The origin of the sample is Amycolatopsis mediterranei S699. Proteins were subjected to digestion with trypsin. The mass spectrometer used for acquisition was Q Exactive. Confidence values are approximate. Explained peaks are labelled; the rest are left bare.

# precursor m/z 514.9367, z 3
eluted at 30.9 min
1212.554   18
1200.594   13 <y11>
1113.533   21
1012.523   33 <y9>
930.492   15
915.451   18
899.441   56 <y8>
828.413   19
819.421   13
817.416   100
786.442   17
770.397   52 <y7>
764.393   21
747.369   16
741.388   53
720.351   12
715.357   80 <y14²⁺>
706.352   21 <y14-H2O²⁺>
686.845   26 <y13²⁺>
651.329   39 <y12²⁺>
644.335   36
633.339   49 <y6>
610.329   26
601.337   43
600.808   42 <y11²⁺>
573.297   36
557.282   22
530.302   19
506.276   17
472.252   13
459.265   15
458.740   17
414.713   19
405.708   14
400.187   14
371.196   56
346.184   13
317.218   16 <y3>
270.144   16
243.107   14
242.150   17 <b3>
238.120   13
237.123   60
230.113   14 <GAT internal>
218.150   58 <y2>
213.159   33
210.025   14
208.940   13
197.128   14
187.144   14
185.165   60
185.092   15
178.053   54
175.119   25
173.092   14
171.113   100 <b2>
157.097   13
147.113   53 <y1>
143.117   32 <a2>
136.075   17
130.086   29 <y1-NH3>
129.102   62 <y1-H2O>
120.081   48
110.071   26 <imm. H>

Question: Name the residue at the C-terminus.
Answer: K, lysine.

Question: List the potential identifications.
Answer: LGATSTIEHGC[Carbamidomethyl]VVAK, confident, 99%
Another precursor seems to contribute: VLTDAAINGR [z=2] - y1 175.12, b2 213.16, y3 346.18, y4 459.27, y5 530.30, y6 601.34, y8 817.42